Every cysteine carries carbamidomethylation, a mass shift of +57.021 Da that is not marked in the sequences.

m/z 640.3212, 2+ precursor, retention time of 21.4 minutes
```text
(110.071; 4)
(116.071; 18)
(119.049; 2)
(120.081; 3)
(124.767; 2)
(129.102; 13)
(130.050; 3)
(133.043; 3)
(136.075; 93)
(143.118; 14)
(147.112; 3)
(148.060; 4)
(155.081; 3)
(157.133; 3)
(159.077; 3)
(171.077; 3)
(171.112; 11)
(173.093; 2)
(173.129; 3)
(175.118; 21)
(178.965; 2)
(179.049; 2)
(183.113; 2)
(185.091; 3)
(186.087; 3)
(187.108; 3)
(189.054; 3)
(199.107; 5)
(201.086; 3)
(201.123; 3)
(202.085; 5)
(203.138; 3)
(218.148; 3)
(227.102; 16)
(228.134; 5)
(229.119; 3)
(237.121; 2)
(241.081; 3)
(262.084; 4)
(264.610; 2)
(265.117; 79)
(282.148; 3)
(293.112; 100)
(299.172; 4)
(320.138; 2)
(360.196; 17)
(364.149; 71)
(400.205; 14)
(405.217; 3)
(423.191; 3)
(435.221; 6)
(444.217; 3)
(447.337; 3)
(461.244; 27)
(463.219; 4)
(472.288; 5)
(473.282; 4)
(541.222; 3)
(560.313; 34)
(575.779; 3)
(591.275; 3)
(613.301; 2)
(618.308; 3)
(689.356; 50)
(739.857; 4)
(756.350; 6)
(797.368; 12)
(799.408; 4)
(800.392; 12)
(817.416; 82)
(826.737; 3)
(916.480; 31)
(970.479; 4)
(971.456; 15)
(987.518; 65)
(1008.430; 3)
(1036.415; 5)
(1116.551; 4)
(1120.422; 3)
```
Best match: YEAVQEVTGQR (90%)
Ions assigned: 136.075 imm(Y) | 143.118 int AV-CO | 159.077 int TG | 171.112 int AV | 173.093 int EA-CO | 173.129 int VT-CO | 175.118 y1 | 183.113 int VT-H2O | 186.087 int GQ | 201.086 int EA | 201.123 int VT | 228.134 int VQ | 229.119 int EV | 265.117 a2 | 293.112 b2 | 299.172 int AVQ | 360.196 y3 | 364.149 b3 | 400.205 y7-H2O++ | 435.221 a4 | 444.217 y4-NH3 | 461.244 y4 | 463.219 b4 | 560.313 y5 | 591.275 b5 | 689.356 y6 | 799.408 y7-H2O | 800.392 y7-NH3 | 817.416 y7 | 916.480 y8 | 987.518 y9 | 1116.551 y10

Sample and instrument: The sample is from Homo sapiens. The sample: material: urine; clinical group: healthy; extract: protein fraction (ultrafiltration retentate, digested); fraction: fraction 3-5; method: LC-MS/MS, Q Exactive. Fragmented by HCD.